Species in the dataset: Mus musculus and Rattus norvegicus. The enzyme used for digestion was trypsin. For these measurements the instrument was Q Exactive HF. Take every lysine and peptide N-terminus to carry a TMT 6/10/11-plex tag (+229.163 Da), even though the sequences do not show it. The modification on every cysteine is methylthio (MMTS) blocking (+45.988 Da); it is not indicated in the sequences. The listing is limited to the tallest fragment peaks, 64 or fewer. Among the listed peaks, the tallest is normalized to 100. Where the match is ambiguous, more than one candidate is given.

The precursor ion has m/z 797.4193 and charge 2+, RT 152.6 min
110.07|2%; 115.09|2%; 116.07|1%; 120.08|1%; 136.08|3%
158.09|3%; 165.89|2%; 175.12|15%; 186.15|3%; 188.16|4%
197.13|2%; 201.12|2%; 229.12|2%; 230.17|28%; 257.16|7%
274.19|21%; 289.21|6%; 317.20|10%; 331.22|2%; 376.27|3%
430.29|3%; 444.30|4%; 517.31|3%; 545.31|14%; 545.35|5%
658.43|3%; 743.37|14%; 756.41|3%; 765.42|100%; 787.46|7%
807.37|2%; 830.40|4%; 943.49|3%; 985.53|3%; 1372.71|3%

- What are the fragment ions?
  158.09: y1-NH3, 175.12: y1, 230.17: tag ion, 257.16: y2-NH3, 274.19: y2, 289.21: a1, 317.20: b1, 430.29: b2, 517.31: a3, 545.31: b3, 743.37: b5-CH4SO, 765.42: parent-CH4SO^2, 787.46: y7, 807.37: b5, 830.40: b6-CH4SO, 943.49: b7-CH4SO, 985.53: y9-CH4SO

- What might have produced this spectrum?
  SLDM(ox)DSIIAEVR, high

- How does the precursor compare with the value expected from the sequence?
  A theoretical m/z of 797.4214 puts the error at -2.6 ppm.

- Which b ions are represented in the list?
  b1, b2, b3 and b5.